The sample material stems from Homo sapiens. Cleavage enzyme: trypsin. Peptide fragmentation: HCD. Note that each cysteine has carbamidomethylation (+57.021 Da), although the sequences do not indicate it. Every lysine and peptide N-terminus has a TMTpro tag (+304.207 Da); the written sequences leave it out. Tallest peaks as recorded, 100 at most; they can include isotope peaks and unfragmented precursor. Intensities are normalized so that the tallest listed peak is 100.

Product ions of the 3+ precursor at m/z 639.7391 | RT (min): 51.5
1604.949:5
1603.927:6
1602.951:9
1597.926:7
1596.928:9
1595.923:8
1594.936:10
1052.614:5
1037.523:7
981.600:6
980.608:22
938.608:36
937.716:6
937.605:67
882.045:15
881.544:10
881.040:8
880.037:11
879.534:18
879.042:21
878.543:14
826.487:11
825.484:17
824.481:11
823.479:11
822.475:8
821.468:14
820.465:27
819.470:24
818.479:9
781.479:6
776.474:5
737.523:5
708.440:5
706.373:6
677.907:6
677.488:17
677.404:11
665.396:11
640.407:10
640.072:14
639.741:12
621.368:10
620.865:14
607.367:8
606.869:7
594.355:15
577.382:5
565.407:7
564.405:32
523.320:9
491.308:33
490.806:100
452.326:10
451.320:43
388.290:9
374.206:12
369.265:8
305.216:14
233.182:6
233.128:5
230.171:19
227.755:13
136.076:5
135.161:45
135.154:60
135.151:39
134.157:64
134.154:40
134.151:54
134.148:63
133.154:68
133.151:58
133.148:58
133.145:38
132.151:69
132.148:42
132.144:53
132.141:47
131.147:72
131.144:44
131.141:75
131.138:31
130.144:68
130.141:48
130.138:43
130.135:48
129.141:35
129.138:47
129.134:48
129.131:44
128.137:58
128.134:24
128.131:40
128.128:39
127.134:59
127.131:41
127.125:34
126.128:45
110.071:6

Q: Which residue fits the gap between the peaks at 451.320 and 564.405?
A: The gap comes to 113.085. The residue that fits is leucine or isoleucine (L/I), residue mass 113.084.

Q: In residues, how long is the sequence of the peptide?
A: Length: 8 residues.

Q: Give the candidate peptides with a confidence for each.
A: KQDPYLLK
Match confidence: 0.99

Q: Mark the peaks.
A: y1+ +K (451.320) | y2+ +L (564.405) | y3+ +L (677.488) | y5+ +PY (937.605) | b1+ +K (737.523) | b1++ (369.265) | b3+ +QD (980.608) | b3++ (490.806) | b5++ +PY (620.865) | b6++ +L (677.404) | parent+++ (639.741) | int. PYL (374.206) | immonium Y (136.076) | whole tag (305.216) | reporter ion (126.128) | reporter ion (127.125) | reporter ion (127.131) | reporter ion (127.134) | reporter ion (128.128) | reporter ion (128.131) | reporter ion (128.134) | reporter ion (128.137) | reporter ion (129.131) | reporter ion (129.134) | reporter ion (129.138) | reporter ion (129.141) | reporter ion (130.135) | reporter ion (130.138) | reporter ion (130.141) | reporter ion (130.144) | reporter ion (131.138) | reporter ion (131.141) | reporter ion (131.144) | reporter ion (131.147) | reporter ion (132.141) | reporter ion (132.144) | reporter ion (132.148) | reporter ion (132.151) | reporter ion (133.145) | reporter ion (133.148) | reporter ion (133.151) | reporter ion (133.154) | reporter ion (134.148) | reporter ion (134.151) | reporter ion (134.154) | reporter ion (134.157) | reporter ion (135.151) | reporter ion (135.154) | reporter ion (135.161) | y1+ isotope (452.326) | b3++ isotope (491.308) | y2+ isotope (565.407) | b5++ isotope (621.368) | parent+++ isotope (640.072) | parent+++ 2nd isotope (640.407) | b6++ isotope (677.907) | y5+ isotope (938.608)

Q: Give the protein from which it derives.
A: Transducin beta-like protein 2 (TBL2, Q9Y4P3), residues 315 to 322.

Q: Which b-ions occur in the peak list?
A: b1, b3, b5 and b6.

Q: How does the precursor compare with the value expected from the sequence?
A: m/z calculated: 639.7378. Resulting error: +2.0 ppm.

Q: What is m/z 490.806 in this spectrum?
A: At m/z 490.806: b3++, corresponding to the first 3 residues (KQD), charge 2+.